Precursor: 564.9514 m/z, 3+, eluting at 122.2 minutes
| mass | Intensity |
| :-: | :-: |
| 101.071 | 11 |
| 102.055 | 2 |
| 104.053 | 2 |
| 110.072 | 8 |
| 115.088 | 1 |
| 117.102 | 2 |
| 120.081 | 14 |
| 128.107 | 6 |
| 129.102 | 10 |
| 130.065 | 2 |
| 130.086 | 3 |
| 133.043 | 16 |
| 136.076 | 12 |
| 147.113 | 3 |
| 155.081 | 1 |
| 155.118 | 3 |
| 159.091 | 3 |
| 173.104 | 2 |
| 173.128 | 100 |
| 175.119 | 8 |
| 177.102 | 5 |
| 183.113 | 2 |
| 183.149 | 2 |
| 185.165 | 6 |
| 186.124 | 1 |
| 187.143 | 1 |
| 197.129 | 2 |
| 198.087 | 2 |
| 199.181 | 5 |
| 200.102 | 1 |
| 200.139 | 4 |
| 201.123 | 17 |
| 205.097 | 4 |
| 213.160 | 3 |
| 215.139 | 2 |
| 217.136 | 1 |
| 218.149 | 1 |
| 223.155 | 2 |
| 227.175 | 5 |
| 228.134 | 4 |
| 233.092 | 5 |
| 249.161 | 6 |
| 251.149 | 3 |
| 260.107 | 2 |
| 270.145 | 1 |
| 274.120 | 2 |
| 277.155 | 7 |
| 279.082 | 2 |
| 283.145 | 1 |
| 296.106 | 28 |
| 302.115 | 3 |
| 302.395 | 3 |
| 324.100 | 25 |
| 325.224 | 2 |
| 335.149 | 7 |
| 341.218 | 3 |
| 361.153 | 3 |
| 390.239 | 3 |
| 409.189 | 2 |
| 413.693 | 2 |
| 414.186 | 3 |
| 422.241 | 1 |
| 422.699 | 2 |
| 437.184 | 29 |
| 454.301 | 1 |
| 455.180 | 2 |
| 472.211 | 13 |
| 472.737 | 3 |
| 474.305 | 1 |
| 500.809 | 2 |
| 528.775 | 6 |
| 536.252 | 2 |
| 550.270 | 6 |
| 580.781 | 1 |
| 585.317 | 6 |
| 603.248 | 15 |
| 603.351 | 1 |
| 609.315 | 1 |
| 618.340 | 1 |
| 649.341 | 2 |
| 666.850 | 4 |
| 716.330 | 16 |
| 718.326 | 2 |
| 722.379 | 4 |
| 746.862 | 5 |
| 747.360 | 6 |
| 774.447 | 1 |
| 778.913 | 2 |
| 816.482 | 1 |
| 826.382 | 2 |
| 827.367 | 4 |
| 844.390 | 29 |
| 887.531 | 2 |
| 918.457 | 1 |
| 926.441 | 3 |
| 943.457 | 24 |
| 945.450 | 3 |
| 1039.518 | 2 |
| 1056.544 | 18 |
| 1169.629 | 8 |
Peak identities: 101.071 immonium Q, 104.053 immonium M, 110.072 immonium H, 133.043 immonium C(cam), 136.076 immonium Y, 173.128 a2+, 175.119 y1+, 183.113 b2-H2O+, 185.165 int. LV-CO, 199.181 int. LL-CO, 200.139 int. VQ-CO, 201.123 b2+, 213.160 int. LV, 227.175 int. LL, 228.134 int. VQ, 249.161 int. YL-CO, 260.107 int. VC(cam), 277.155 int. YL, 296.106 int. C(cam)Y-CO, 324.100 int. C(cam)Y, 335.149 y2+, 341.218 int. LVQ, 361.153 b3+, 390.239 int. YLL, 414.186 y6-NH3++, 422.699 y6++, 437.184 int. C(cam)YL, 454.301 int. LLVQ, 455.180 y3-NH3+, 472.211 y3+, 528.775 y8++, 536.252 int. VC(cam)YL, 550.270 int. C(cam)YLL, 585.317 y9++, 603.248 y4+, 666.850 y10++, 716.330 y5+, 746.862 y11++, 747.360 y11++ isotope, 827.367 y6-NH3+, 844.390 y6+, 943.457 y7+, 1039.518 y8-NH3+, 1056.544 y8+, 1169.629 y9+
Best hit: TVC(cam)YLLVQLMHC(cam)R, 0.99
Modifications: carbamidomethylation on C3 and carbamidomethylation on C12
Molecular formula: C73H121N21O19S3
Precursor mass error: +0.8 ppm
Backbone bonds with an ion: 11 of 12
Measured neutral mass: 1691.832 Da
Residues whose order the peaks leave open: T1-V2

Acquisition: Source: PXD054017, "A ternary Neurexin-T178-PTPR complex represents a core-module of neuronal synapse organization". Species in the dataset: Mus musculus and Rattus norvegicus. Conditions of this sample: material: brain membrane fraction; treatment: none (input membranes); method: Q Exactive HF-X, HCD top25. The proteins were cleaved with trypsin. Fragmentation method: HCD.